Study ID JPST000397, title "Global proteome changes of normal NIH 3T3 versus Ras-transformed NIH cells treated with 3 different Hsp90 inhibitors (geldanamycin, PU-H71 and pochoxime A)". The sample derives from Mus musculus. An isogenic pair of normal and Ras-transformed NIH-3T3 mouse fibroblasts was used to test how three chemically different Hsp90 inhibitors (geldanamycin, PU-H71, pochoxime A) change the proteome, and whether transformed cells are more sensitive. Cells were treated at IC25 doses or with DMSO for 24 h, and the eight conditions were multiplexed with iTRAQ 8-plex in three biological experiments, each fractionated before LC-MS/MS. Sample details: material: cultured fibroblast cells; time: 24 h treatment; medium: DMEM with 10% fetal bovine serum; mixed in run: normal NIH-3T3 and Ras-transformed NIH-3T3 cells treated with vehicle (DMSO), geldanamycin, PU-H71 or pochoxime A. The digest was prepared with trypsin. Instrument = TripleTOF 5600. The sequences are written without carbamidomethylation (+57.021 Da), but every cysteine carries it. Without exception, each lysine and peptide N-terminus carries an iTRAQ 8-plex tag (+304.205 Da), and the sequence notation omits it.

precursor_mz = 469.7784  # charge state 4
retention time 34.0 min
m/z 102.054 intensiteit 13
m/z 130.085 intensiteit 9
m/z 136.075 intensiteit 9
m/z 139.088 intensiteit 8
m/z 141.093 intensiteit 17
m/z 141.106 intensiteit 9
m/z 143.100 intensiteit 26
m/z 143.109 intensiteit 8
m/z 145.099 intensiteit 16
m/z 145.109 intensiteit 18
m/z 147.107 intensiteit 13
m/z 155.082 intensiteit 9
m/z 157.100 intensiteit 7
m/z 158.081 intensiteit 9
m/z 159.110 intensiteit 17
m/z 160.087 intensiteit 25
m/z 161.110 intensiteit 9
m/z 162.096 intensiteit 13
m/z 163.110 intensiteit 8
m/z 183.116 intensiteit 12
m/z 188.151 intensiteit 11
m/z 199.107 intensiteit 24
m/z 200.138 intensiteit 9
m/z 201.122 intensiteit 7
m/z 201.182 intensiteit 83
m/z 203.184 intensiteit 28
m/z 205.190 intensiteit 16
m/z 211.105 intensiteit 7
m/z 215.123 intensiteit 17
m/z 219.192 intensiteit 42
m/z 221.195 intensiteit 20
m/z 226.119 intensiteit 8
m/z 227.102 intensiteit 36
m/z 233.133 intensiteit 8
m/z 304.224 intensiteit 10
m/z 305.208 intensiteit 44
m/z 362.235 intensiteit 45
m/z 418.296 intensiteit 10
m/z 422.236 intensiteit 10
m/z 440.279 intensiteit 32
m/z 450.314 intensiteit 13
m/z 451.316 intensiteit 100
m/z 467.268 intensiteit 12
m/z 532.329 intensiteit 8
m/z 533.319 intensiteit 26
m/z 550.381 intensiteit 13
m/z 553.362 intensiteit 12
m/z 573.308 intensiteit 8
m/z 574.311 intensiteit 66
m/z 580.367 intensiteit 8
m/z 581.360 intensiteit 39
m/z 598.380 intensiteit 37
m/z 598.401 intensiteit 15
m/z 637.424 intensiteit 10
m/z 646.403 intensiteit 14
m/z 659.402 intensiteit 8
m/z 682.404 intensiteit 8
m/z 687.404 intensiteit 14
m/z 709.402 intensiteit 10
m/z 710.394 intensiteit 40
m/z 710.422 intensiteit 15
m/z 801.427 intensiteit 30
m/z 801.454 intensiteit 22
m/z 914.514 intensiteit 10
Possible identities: {"GPDINLPEVSVK": 0.99}
Modifications: only the fixed ones; Error: -4.4 ppm; Matched intensity: 25%; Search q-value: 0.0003; Source protein: AHNAK nucleoprotein (Ahnak, E9Q616); Neutral mass: 1875.084 Da
Marked peaks: 102.054 is E immonium; 362.235 is b1; 451.316 is y1; 550.381 is y2; 574.311 is b3; 637.424 is y3; 659.402 is a4; 687.404 is b4; 709.402 is y10++; 801.454 is b5; 914.514 is b6